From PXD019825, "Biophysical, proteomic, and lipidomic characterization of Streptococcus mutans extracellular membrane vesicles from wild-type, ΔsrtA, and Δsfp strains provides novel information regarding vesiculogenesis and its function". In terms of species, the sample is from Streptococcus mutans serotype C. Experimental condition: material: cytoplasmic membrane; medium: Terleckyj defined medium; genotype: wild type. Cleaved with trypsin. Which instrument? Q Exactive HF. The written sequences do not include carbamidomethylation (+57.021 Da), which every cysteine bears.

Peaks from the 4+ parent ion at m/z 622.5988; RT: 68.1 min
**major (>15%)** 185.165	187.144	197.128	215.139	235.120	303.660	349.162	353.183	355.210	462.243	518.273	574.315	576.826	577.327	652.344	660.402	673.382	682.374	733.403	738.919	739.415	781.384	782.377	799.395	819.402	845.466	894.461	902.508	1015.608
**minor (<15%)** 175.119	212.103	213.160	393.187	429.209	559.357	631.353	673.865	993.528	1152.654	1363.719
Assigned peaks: {"y3": 355.210, "y4": 518.273, "y5": 631.353, "y8": 902.508, "y9": 1015.608, "y10": 1152.654, "y10(2+)": 576.826, "y12(2+)": 682.374, "y13(2+)": 738.919, "b7": 799.395, "y12-H2O(2+)": 673.382, "y12-NH3(2+)": 673.865, "b3-H2O": 353.183, "b6-H2O": 652.344, "b7-H2O": 781.384, "b7-NH3": 782.377, "b8-H2O": 894.461, "b9-H2O": 993.528, "a2": 215.139, "internal-IV-CO": 185.165, "internal-PN": 212.103, "internal-IV": 213.160, "internal-PNH": 349.162, "internal-KGNE": 429.209, "internal-LPNH": 462.243, "y10(2+) M+1": 577.327, "y13(2+) M+1": 739.415}
Suggested sequence: ELQKGNEIVLPNHLGTLLYHAK
How sure: 90%
Other contenders: none found
Monoisotopic mass: 2486.3645 Da; Mass error: +0.6 ppm; Explained intensity: 70%; Bonds covered: 9 of 21; Source protein: CRISPR-associated endonuclease Cas9 (cas9, Q8DTE3)